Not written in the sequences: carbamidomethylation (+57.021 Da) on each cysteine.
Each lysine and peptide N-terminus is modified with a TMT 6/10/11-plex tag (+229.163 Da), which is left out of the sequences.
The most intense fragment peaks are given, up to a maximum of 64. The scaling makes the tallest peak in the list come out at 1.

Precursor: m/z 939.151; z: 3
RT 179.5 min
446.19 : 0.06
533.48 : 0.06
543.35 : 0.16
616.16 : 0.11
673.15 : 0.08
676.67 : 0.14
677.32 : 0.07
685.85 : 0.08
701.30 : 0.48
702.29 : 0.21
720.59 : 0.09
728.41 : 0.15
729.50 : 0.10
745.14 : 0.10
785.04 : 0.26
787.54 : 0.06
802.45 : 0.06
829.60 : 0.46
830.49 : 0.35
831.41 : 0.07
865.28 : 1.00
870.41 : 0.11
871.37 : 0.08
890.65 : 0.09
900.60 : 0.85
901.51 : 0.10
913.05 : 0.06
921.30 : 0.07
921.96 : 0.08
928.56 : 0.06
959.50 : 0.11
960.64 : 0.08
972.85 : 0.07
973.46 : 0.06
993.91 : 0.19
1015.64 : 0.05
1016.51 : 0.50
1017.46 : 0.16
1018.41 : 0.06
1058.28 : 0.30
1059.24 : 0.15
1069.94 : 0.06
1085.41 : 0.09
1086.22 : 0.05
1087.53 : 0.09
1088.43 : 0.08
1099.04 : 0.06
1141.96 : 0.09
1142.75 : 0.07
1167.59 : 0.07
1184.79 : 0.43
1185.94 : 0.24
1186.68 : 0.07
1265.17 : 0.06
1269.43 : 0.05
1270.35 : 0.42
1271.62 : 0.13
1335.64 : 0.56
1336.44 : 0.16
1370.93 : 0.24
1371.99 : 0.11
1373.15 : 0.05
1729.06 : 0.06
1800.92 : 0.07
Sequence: LQGEAPFLVSVSEAAAGEEPASWIQ
Conf.: high
Chemical formula: C124[13C]4H196N29[15N]O41
Calculated mass: 2814.4279 Da
Cleavages seen: 14 of 24
From protein: Ribosome production factor 1 (PAPYR_6219, A0ABQ8UI52)
Position in protein: 1447-1471
Neutral mass: 2814.431 Da
Order taken from the database: L1-A5, P6-L8, S12-A14, P20-A21, W23-I24
What each peak is: 446.19 = y3+, 533.48 = y4+, 543.35 = b8++, 701.30 = y6+, 702.29 = y6+ 13C, 720.59 = b12-H2O++, 728.41 = b5+, 785.04 = b13-H2O++, 829.60 = b14++, 865.28 = b15++, 900.60 = b16++, 959.50 = y8+, 960.64 = y8+ 13C, 993.91 = b18++, 1016.51 = y9+, 1017.46 = y9+ 13C, 1058.28 = b19++, 1087.53 = y10+, 1141.96 = b21++, 1167.59 = b9-NH3+, 1184.79 = b9+, 1271.62 = b10+, 1335.64 = b24++, 1370.93 = b11+, 1371.99 = b11+ 13C, 1729.06 = b15+

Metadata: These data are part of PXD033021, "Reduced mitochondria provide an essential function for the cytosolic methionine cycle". organism=Paratrimastix pyriformis. Sample conditions: material: cells; tmt channels: differential centrifugation subcellular fractions (LOPIT). Proteolysis was carried out with trypsin. Instrument and fragmentation method: Orbitrap Fusion, CID. Expect fragment mass errors of up to 0.5 m/z.